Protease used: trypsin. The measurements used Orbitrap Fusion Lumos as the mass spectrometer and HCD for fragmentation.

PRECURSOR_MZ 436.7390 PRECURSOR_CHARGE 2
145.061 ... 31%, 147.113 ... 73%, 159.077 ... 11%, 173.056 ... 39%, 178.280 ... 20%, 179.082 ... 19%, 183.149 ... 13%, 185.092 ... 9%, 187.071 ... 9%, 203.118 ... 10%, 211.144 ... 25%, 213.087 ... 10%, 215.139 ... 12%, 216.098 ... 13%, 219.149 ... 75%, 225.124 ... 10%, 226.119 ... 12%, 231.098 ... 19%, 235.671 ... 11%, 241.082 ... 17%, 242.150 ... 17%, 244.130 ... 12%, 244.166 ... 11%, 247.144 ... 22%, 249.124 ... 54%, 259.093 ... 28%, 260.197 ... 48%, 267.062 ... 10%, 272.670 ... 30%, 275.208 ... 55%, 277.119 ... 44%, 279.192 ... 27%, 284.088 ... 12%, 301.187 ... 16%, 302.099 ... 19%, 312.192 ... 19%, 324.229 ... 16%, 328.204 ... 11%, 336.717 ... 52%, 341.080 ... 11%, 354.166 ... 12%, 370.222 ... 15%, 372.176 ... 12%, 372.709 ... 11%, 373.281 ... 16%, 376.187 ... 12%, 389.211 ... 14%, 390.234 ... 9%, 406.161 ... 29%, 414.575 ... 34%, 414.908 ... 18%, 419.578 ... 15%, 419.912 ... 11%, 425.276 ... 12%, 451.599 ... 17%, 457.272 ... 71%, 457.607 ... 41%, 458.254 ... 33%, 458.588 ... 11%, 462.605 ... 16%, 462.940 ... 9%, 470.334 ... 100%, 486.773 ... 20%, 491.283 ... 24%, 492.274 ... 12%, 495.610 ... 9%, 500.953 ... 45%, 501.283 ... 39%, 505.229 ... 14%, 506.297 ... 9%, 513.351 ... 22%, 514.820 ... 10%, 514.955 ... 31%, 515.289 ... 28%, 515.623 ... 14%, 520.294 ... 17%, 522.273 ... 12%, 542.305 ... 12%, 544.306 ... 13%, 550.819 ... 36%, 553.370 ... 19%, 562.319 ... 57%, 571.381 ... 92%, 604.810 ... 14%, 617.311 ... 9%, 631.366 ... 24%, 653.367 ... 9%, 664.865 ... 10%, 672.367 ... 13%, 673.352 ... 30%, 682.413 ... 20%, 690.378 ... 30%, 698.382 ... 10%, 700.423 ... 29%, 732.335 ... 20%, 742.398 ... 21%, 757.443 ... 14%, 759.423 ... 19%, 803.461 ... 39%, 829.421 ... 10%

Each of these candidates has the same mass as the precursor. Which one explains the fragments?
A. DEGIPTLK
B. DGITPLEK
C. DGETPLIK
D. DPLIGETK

Choose C, DGETPLIK. Counting the matched b and y ions gives 5 for A, 4 for B, 10 for C and 3 for D.

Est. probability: 0.99
Fragment annotation: 470.334 y4, 571.381 y5, 147.113 y1, 260.197 y2, 173.056 b2, 145.061 a2, 700.423 y6, 682.413 y6-H2O, 553.370 y5-H2O, 302.099 b3, 312.192 int. TPL, 373.281 y3, 324.229 int. PLI, 370.222 y7-H2O++, 757.443 y7, 284.088 b3-H2O, 425.276 int. TPLI, 235.671 y4++